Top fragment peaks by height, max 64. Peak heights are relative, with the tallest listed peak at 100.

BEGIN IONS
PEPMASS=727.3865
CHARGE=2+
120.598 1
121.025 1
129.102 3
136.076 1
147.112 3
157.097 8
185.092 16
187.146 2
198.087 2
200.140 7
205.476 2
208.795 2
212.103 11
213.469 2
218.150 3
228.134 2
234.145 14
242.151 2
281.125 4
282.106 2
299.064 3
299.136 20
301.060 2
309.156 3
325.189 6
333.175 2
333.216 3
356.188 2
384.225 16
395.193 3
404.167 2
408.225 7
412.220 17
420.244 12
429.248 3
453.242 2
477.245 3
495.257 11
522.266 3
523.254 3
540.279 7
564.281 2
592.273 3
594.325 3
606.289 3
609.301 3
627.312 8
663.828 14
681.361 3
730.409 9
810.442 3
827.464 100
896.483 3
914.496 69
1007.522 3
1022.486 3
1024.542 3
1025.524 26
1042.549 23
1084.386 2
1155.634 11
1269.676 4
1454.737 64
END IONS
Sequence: SPNLQSPPNVSVSK
Est. probability: 99%
Formula: C62H104N18O22 | Precursor error: +0.8 ppm | Matched intensity: 77% | Order not shown by the fragments: S1-P2, P8-V10
Ion assignments:
y1-H2O	129.102
y1	147.112
a2	157.097
b2	185.092
internal-NL-CO	200.140
internal-PN	212.103
internal-NL	228.134
y2	234.145
internal-LQ	242.151
b3-H2O	281.125
b3-NH3	282.106
b3	299.136
internal-PPN	309.156
internal-PNL	325.189
y3	333.216
a4	384.225
b4-NH3	395.193
internal-PPNV	408.225
b4	412.220
y4	420.244
internal-PPNVS	495.257
b5-H2O	522.266
b5-NH3	523.254
b5	540.279
internal-PPNVSV	594.325
b6-H2O	609.301
b6	627.312
y7	730.409
y8-NH3	810.442
y8	827.464
y9-H2O	896.483
y9	914.496
y10-H2O	1024.542
y10-NH3	1025.524
y10	1042.549
y11	1155.634
y12	1269.676

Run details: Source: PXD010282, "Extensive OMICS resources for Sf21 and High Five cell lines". Species listed for the study: Spodoptera frugiperda and Trichoplusia ni. Sample details: strain: High Five; material: cells; extract: tryptic peptides, high pH reversed-phase prefractionated; method: MaxQuant Andromeda peak list, HCD FTMS. Protein cleavage by trypsin. Where isotope peaks gave a fragment's charge, it was converted to its singly charged m/z.